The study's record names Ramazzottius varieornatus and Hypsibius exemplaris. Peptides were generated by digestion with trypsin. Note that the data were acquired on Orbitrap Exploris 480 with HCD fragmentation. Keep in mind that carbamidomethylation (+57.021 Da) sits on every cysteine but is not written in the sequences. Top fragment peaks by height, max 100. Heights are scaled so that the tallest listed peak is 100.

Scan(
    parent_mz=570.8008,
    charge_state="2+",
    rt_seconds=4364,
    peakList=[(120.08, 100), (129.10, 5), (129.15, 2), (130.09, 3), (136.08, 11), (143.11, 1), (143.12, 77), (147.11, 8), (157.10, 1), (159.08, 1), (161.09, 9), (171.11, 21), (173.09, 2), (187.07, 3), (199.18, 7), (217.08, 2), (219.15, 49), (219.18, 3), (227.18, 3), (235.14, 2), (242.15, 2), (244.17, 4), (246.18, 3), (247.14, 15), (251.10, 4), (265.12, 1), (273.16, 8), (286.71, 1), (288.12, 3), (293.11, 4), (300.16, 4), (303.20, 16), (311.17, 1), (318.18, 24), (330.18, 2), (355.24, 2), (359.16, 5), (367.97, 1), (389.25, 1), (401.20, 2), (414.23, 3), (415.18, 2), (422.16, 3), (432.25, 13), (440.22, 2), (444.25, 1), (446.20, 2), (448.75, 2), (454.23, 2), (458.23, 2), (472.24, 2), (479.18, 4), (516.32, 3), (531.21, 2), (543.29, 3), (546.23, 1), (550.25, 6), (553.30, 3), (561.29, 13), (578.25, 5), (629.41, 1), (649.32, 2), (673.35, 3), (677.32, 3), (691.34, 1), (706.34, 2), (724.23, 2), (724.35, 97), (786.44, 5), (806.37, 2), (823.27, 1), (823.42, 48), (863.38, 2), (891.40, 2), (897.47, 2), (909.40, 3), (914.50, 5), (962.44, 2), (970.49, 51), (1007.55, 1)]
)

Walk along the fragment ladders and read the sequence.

Since the precursor at m/z 570.8008 has charge 2+, its neutral mass is 1139.587 Da.

Reading from the C-terminal end, the y series starts at water plus a proton (19.018):
y1 147.11: +128.09 = K
y2 246.18: +99.07 = V
y3 303.20: +57.02 = G
y4 432.25: +129.05 = E
y5 561.29: +129.04 = E
y6 724.35: +163.06 = Y
y7 823.42: +99.07 = V
y8 970.49: +147.07 = F
Beyond the last y ion, up to the whole peptide (MH+): 170.10 = a gap that fits A + V, or G + L/I (order open)

b ladder, read from the N-terminal end, beginning with a proton (1.007):
b2 171.11: +170.10 = a gap that fits A + V, or G + L/I (order open)
b3 318.18: +147.07 = F

Sequence with mass gaps: {170.10}FVYEEGVK.

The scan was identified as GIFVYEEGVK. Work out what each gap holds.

- GI: calculated 170.106, observed 170.10
The peptide's calculated mass is 1139.586 Da.

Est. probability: 0.99
Ions assigned:
120.08	imm F
129.10	y1-18
130.09	y1-17
136.08	imm Y
143.12	a2
147.11	y1
157.10	int GV
159.08	int EG-28
171.11	b2
187.07	int EG
219.15	int FV-28
246.18	y2
247.14	int FV
265.12	int YE-28
293.11	int YE
303.20	y3
318.18	b3
414.23	y4-18
415.18	int EEGV
422.16	int YEE
432.25	y4
479.18	int YEEG
561.29	y5
691.34	b6-18
706.34	y6-18
724.35	y6
823.42	y7
970.49	y8